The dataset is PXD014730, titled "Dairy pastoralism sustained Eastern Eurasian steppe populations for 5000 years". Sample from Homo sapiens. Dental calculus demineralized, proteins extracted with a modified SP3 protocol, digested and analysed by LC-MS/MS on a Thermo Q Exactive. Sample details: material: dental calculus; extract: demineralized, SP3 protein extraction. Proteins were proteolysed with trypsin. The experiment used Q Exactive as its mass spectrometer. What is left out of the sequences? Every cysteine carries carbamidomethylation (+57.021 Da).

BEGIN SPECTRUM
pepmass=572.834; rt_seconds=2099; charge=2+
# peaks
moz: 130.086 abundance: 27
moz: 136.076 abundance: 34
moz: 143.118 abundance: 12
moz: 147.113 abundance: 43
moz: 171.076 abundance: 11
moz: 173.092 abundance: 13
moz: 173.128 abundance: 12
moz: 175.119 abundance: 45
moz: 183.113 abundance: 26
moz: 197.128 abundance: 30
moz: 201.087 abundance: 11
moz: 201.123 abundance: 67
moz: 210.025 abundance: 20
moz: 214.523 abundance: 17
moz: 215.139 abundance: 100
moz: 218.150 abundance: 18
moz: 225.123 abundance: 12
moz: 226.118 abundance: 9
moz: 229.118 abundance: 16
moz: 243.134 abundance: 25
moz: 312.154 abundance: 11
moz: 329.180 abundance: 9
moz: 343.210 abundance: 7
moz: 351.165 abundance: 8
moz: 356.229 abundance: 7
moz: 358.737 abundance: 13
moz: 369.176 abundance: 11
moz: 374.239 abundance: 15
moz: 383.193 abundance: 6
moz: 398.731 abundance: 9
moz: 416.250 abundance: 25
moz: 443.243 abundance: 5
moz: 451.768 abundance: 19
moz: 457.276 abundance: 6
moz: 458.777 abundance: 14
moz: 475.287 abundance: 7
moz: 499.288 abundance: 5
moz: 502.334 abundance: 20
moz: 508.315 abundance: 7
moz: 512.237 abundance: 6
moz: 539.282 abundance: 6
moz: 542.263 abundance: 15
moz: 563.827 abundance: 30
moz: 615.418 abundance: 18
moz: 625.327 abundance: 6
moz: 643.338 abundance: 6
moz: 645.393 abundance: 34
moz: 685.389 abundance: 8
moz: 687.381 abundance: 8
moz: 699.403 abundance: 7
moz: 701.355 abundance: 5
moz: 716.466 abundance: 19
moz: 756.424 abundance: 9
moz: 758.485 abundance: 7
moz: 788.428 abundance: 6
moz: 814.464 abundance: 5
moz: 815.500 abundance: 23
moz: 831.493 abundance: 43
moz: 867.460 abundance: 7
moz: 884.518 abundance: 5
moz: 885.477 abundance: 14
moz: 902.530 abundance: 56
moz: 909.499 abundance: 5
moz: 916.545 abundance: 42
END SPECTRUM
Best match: ELAN[Deamidated]TIKNIK, probability 99%
Modifications: deamidation on N4 | Elemental formula: C50H89N13O17 | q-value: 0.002 | Taxon: Homo sapiens | Order not shown by the fragments: N8-I9
Interpreted peaks:
- y1 +K, 147.11
- y3 +NI, 374.24
- y4 +K, 502.33
- y5 +I, 615.42
- y6 +T, 716.47
- y6++, 358.74
- y7 +N[Deamidated], 831.49
- y7++, 416.25
- y8 +A, 902.53
- y8++, 451.77
- y9++ +L, 508.32
- b2 +EL, 243.13
- y1-NH3, 130.09
- y3-H2O, 356.23
- y7-NH3, 814.46
- y8-H2O, 884.52
- b2-H2O, 225.12
- b5-H2O, 512.24
- b8-H2O, 867.46
- a2, 215.14
- prec-H2O++, 563.83
- int TIKN, 457.28